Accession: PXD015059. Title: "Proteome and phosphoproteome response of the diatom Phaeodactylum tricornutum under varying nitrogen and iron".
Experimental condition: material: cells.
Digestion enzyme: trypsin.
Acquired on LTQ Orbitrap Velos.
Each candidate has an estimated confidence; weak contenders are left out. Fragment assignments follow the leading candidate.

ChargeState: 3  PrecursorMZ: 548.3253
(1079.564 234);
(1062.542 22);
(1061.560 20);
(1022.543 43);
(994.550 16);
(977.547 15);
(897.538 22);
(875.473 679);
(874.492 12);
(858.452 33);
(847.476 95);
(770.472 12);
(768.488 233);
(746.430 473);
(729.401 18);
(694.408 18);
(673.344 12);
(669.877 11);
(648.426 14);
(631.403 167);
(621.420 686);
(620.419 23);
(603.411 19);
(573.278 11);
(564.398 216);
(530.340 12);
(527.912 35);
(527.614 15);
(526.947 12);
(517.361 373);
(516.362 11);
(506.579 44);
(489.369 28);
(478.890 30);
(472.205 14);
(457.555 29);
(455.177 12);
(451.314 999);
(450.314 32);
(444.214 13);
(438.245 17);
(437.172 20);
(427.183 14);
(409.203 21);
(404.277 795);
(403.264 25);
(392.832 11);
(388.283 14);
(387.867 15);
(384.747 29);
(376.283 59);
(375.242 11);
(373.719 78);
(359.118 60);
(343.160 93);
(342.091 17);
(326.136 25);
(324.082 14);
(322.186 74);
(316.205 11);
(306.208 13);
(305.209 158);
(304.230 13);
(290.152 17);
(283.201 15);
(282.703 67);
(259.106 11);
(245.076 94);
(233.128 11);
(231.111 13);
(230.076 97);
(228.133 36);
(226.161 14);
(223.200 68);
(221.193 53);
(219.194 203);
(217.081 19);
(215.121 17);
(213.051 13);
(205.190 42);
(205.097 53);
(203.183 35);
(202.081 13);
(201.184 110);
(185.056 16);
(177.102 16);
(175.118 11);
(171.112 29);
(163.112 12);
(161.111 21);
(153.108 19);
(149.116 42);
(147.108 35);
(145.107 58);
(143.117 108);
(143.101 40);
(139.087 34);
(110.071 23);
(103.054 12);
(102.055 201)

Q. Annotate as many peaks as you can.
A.
m/z 451.314: y1
m/z 226.161: y1++
m/z 564.398: y2
m/z 282.703: y2++
m/z 621.420: y3
m/z 768.488: y4
m/z 384.747: y4++
m/z 404.277: b1
m/z 517.361: b2
m/z 631.403: b3
m/z 746.430: b4
m/z 875.473: b5
m/z 1022.543: b6
m/z 1079.564: b7
m/z 994.550: y6-H2O
m/z 729.401: b4-NH3
m/z 858.452: b5-NH3
m/z 1062.542: b7-NH3
m/z 376.283: a1
m/z 489.369: a2
m/z 603.411: a3
m/z 847.476: a5
m/z 143.117: GL-CO internal
m/z 171.112: GL internal
m/z 177.102: FG-CO internal
m/z 202.081: ND-CO internal
m/z 205.097: FG internal
m/z 217.081: DE-CO internal
m/z 228.133: IN internal
m/z 230.076: ND internal
m/z 245.076: DE internal
m/z 343.160: IND internal
m/z 359.118: NDE internal
m/z 102.055: imm. E
m/z 305.209: cleaved tag

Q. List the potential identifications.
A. (itraq8)-VINDEFGLK(itraq8)
Chance of being right: 99%

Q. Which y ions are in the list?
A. y1, y2, y3 and y4.